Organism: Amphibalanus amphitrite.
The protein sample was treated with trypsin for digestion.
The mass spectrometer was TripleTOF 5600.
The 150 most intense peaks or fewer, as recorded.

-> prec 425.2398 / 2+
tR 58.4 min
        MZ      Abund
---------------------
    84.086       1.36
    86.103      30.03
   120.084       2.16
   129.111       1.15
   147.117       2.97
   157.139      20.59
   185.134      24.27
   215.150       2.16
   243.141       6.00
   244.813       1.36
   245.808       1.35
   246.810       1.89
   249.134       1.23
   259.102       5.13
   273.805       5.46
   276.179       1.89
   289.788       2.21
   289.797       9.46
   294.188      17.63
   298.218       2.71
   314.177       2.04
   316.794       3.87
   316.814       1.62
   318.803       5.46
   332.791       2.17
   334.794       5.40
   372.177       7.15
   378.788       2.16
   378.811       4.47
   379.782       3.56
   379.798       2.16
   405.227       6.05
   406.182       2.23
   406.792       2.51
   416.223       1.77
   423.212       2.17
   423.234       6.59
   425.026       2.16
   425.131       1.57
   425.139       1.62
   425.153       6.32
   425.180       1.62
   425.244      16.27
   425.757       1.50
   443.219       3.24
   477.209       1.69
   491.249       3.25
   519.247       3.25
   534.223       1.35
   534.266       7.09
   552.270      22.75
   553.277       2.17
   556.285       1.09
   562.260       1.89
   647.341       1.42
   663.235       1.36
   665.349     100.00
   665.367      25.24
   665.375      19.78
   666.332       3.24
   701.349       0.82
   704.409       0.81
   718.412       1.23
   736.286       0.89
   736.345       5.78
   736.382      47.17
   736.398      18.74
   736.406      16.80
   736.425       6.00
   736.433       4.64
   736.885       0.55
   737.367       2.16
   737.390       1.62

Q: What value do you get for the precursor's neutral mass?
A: In daltons, 848.465, from (m/z − 1.00728) × 2.

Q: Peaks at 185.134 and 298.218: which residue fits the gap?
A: The difference is 113.084, which corresponds to leucine or isoleucine (L/I), residue mass 113.084.

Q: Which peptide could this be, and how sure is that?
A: LAIEEFK 99%

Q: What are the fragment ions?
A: 147.117 [y1], 294.188 [y2], 423.234 [y3], 552.270 [y4], 665.349 [y5], 736.382 [y6], 185.134 [b2], 298.218 [b3], 556.285 [b5], 276.179 [y2-H2O], 405.227 [y3-H2O], 406.182 [y3-NH3], 534.266 [y4-H2O], 647.341 [y5-H2O], 718.412 [y6-H2O], 157.139 [a2], 416.223 [precursor-H2O²⁺], 425.244 [precursor²⁺], 243.141 [internal-IE], 259.102 [internal-EE], 314.177 [internal-AIE], 443.219 [internal-AIEE], 120.084 [immonium F], 553.277 [y4 isotope]

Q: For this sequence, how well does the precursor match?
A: Referenced to the computed m/z of 425.2395, the error is +0.8 ppm.

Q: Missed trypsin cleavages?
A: There are none.